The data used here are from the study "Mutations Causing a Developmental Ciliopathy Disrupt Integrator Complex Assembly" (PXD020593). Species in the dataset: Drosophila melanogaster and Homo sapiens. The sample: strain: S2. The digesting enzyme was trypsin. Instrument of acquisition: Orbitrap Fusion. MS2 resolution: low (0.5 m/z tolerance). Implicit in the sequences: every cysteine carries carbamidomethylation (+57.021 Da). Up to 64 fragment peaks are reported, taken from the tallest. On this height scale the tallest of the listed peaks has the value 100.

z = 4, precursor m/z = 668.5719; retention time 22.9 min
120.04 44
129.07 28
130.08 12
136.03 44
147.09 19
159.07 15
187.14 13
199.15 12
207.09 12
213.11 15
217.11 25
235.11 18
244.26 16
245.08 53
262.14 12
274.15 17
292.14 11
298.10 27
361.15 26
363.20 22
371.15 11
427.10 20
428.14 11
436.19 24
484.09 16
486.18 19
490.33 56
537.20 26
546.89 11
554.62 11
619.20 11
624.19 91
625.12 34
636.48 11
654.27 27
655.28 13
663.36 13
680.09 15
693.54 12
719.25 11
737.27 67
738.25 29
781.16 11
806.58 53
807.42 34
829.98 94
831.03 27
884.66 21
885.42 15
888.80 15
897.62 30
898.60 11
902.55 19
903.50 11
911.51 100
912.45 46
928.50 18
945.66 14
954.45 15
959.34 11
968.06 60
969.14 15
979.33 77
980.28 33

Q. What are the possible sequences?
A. {"CHEGPVTGLSLHPTGDYLLSTSSDK": "confident"}

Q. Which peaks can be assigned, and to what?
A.
147.09  y1+ +K
262.14  y2+ +D
436.19  y4+ +SS
537.20  y5+ +T
624.19  y6+ +S
737.27  y7+ +L
298.10  b2+ +CH
427.10  b3+ +E
484.09  b4+ +G
693.54  b13++
829.98  b16++ +TGD
911.51  b17++ +Y
968.06  b18++ +L
129.07  y1-H2O+
245.08  y2-NH3+
902.55  b17-H2O++
136.03  immonium Y
625.12  y6+ iso1
738.25  y7+ iso1

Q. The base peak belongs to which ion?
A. The signal at m/z 911.51 is annotated b17++: the first 17 residues (CHEGPVTGLSLHPTGDY), charge 2+.

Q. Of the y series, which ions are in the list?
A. y1, y2, y4, y5, y6 and y7.

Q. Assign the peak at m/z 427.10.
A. mz=427.10; ion=b3+; description=the first 3 residues (CHE), charge 1+

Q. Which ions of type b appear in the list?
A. b2, b3, b4, b13, b16, b17 and b18.